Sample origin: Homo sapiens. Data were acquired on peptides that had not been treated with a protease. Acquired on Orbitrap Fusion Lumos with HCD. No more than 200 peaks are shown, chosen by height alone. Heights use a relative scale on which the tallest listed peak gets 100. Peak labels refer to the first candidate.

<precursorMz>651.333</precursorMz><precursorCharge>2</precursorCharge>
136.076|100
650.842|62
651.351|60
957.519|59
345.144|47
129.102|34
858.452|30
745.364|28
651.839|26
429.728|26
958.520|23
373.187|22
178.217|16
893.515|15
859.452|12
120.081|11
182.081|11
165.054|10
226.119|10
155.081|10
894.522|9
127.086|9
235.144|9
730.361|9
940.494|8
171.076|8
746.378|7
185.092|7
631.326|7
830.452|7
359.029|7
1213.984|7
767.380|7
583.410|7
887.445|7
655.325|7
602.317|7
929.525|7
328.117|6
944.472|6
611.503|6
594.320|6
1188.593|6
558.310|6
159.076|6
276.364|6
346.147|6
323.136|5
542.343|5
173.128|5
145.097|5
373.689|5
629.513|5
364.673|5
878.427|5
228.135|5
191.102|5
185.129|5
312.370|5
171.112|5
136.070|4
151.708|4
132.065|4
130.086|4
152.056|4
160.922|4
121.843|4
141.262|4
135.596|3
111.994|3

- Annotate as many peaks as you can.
  136.08 is imm Y | 182.08 is y1 | 228.14 is internal NL | 345.14 is y2 | 346.15 is y2 M+1 | 364.67 is b6-NH3^2 | 373.19 is b6^2 | 373.69 is b6^2 M+1 | 429.73 is b7^2 | 631.33 is b5 | 745.36 is b6 | 830.45 is a7 | 858.45 is b7 | 859.45 is b7 M+1 | 893.52 is b8-CH4SO | 894.52 is b8-CH4SO M+1 | 929.53 is a8 | 940.49 is b8-NH3 | 957.52 is b8 | 958.52 is b8 M+1

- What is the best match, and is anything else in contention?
  KVM[Oxidation]QQNLVYY (0.99)

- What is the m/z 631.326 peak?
  Peak m/z 631.326 -> b5: the first 5 residues (KVMQQ), charge 1+.

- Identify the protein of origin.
  Cartilage-associated protein (CRTAP, O75718), residues 329 to 338.

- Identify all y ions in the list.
  y1 and y2.

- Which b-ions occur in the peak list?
  b5, b6, b7 and b8.